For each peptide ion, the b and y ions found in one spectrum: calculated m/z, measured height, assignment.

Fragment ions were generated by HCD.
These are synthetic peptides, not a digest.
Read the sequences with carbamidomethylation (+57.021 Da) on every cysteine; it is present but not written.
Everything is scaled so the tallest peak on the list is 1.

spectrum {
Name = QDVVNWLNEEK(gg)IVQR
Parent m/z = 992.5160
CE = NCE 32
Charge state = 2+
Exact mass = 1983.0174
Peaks
175.119; 0.210 [y1]
244.093; 0.420 [b2]
303.178; 0.230 [y2]
343.161; 0.670 [b3]
402.246; 0.290 [y3]
442.230; 0.090 [b4]
515.330; 0.180 [y4]
556.273; 0.070 [b5]
757.468; 0.190 [y5]
886.510; 0.200 [y6]
1015.553; 0.230 [y7]
1129.596; 1.000 [y8]
1242.680; 0.920 [y9]
1428.759; 0.520 [y10]
1542.802; 0.550 [y11]
1641.871; 0.170 [y12]
}

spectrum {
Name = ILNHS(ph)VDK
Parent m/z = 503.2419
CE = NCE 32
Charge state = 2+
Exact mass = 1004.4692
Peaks
147.113; 1.000 [y1]
227.175; 0.470 [b2]
262.140; 0.300 [y2]
341.218; 0.120 [b3]
361.208; 0.170 [y3]
390.158; 0.290 [y6++]
446.700; 0.690 [y7++]
528.207; 0.130 [y4]
779.308; 0.600 [y6]
859.371; 0.170 [b7]
892.392; 0.410 [y7]
}

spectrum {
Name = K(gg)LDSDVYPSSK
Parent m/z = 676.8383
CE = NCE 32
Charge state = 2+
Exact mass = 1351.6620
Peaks
147.113; 0.040 [y1]
234.145; 0.130 [y2]
321.177; 0.100 [y3]
356.229; 0.110 [b2]
418.230; 1.000 [y4]
471.256; 0.090 [b3]
558.288; 0.020 [b4]
581.293; 0.250 [y5]
673.315; 0.050 [b5]
680.361; 0.090 [y6]
772.384; 0.100 [b6]
795.388; 0.060 [y7]
882.420; 0.170 [y8]
935.447; 0.150 [b7]
997.447; 0.630 [y9]
1032.500; 0.010 [b8]
1110.531; 0.200 [y10]
}

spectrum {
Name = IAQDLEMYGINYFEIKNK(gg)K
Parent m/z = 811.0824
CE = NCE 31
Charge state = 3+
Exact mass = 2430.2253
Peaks
147.113; 0.160 [y1]
185.128; 0.480 [b2]
313.187; 0.260 [b3]
428.214; 0.380 [b4]
503.294; 0.330 [y3]
510.795; 0.070 [y7++]
592.327; 0.110 [y8++]
631.389; 0.470 [y4]
649.349; 0.340 [y9++]
670.341; 0.100 [b6]
705.891; 0.150 [y10++]
734.401; 1.000 [y11++]
744.473; 0.210 [y5]
815.933; 0.990 [y12++]
873.515; 0.370 [y6]
881.453; 0.980 [y13++]
945.975; 0.890 [y14++]
1002.517; 0.500 [y15++]
1020.584; 0.490 [y7]
1060.030; 0.730 [y16++]
1124.059; 0.250 [y17++]
1159.578; 0.490 [y18++]
1183.647; 0.250 [y8]
1297.690; 0.420 [y9]
1467.795; 0.220 [y11]
1630.859; 0.090 [y12]
}

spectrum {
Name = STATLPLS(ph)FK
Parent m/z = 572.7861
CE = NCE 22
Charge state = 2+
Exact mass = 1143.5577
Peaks
147.113; 0.030 [y1]
189.087; 0.360 [b2]
260.124; 0.050 [b3]
294.181; 0.030 [y2]
361.172; 0.190 [b4]
392.704; 0.020 [y6++]
461.180; 0.050 [y3]
474.256; 0.150 [b5]
478.746; 0.110 [y8++]
529.270; 0.040 [y9++]
574.264; 0.010 [y4]
671.316; 1.000 [y5]
684.393; 0.010 [b7]
784.400; 0.310 [y6]
851.391; 0.040 [b8]
885.448; 0.370 [y7]
956.485; 0.550 [y8]
998.459; 0.010 [b9]
}

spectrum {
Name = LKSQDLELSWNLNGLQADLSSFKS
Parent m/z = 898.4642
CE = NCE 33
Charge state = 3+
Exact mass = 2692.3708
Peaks
106.050; 0.021 [y1]
234.145; 0.656 [y2]
242.186; 0.281 [b2]
329.218; 0.062 [b3]
381.213; 0.344 [y3]
457.277; 0.062 [b4]
464.261; 0.042 [b8++]
468.245; 0.458 [y4]
491.746; 0.062 [y9++]
507.777; 0.052 [b9++]
555.277; 0.719 [y5]
572.304; 0.323 [b5]
600.817; 0.052 [b10++]
657.838; 0.146 [b11++]
668.361; 0.594 [y6]
685.388; 0.271 [b6]
690.362; 0.052 [y13++]
714.380; 0.167 [b12++]
747.383; 0.042 [y14++]
783.388; 0.552 [y7]
799.912; 0.146 [b14++]
814.430; 0.500 [b7]
854.425; 1.000 [y8]
856.454; 0.104 [b15++]
927.515; 0.469 [b8]
982.484; 0.896 [y9]
1005.002; 0.042 [y18++]
1014.547; 0.396 [b9]
1095.568; 0.198 [y10]
1152.589; 0.677 [y11]
1200.626; 0.156 [b10]
1266.632; 0.615 [y12]
1314.669; 0.240 [b11]
1379.717; 0.156 [y13]
1427.753; 0.062 [b12]
1493.759; 0.104 [y14]
}

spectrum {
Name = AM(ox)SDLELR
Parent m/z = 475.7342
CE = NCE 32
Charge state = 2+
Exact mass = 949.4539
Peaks
175.119; 0.150 [y1]
219.080; 0.180 [b2]
288.203; 0.360 [y2]
306.112; 0.020 [b3]
417.246; 0.150 [y3]
421.139; 0.010 [b4]
440.216; 0.030 [y7++]
530.330; 0.360 [y4]
645.357; 0.190 [y5]
732.389; 1.000 [y6]
879.424; 0.010 [y7]
}